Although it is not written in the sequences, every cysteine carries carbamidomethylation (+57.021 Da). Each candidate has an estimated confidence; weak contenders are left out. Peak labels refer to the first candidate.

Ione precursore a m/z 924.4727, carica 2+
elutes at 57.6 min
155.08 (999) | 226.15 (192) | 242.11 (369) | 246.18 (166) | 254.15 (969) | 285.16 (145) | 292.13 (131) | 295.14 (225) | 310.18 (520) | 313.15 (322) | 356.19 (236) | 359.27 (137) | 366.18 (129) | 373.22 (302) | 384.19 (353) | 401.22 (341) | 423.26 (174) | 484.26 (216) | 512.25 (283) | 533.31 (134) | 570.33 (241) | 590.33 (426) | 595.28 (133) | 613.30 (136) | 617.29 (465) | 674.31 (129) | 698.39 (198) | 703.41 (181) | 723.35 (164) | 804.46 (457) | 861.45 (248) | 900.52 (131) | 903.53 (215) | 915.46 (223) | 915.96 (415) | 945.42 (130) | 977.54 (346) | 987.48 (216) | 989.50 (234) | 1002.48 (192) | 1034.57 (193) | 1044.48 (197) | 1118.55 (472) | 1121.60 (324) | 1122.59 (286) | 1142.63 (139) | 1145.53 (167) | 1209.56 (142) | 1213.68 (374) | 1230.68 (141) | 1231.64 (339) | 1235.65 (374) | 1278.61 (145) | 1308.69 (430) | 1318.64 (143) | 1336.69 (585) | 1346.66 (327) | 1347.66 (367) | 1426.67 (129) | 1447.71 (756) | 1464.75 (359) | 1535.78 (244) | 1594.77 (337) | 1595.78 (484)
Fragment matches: 310.18 y2+ +YK; 423.26 y3+ +I; 570.33 y4+ +F; 698.39 y5+ +Q; 861.45 y6+ +Y; 989.50 y7+ +Q; 1118.55 y8+ +E; 1231.64 y9+ +I; 1346.66 y10+ +D; 1447.71 y11+ +T; 1594.77 y12+ +F; 155.08 b2+ +PG; 254.15 b3+ +V; 401.22 b4+ +F; 617.29 b6+ +TD; 987.48 b9+ +IEQ; 1278.61 b11+ +YQ; 484.26 b5-H2O+; 226.15 a3+; 373.22 a4+; 915.46 precursor-H2O++; 915.96 precursor-NH3++; 292.13 internal QY; 1347.66 y10+ isotope; 1595.78 y12+ isotope
Possible peptides:
  PGVFTDIEQYQFIYK 0.90
Modifications: none | Chemical formula: C89H126N18O25 | Precursor error: +9.0 ppm | Bonds covered: 12 of 14 | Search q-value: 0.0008 | Taxon: Homo sapiens | Stretches of unproven order: P1-G2, Y14-K15

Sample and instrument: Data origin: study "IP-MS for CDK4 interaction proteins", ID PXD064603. Sampled organism(s): Homo sapiens. Flag immunoprecipitation-mass spectrometry was used to find proteins that interact with CDK4, seeking deubiquitinases that control CDK4 stability. HEK-293T cells were transfected with Flag-tagged CDK4 or an empty Flag vector and the anti-Flag pull-downs were compared. Sample conditions: strain: HEK-293T; material: cells; genotype: Flag empty vector; treatment: anti-Flag immunoprecipitation; time: 48 h after transfection; extract: Flag M2-agarose pull-down, SDS-PAGE. Proteolytic enzyme: trypsin. Fragmentation: HCD; instrument: Orbitrap Fusion Lumos.